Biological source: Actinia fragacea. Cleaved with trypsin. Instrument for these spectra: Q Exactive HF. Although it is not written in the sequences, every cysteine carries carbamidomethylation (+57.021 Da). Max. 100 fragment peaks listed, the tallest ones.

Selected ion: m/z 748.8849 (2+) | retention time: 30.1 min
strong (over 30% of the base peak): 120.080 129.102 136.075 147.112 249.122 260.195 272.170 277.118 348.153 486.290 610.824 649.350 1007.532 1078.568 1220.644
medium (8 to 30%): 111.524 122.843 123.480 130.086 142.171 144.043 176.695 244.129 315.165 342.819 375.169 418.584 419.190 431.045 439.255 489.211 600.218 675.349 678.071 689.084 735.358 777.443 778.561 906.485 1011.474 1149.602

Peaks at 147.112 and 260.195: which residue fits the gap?
Difference 113.083, in line with leucine or isoleucine (L/I) (residue mass 113.084).

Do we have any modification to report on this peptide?
No reportable modification.

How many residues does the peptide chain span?
Peptide length = 13 residues.

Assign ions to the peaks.
- y1, 147.112
- y2, 260.195
- y4, 486.290
- y5, 649.350
- y6, 777.443
- y7, 906.485
- y8, 1007.532
- y9, 1078.568
- y10, 1149.602
- y11, 1220.644
- y11 2+, 610.824
- y12 2+, 675.349
- b2, 277.118
- b3, 348.153
- b4, 419.190
- b9, 1011.474
- y1-H2O, 129.102
- y1-NH3, 130.086
- a2, 249.122
- AAT internal, 244.129
- AAAT internal, 315.165
- immonium F, 120.080
- immonium Y, 136.075

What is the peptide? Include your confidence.
FEAAATEKYPELK (almost certain)

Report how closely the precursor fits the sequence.
The calculated m/z equals 748.8852; accordingly, the error equals -0.4 ppm.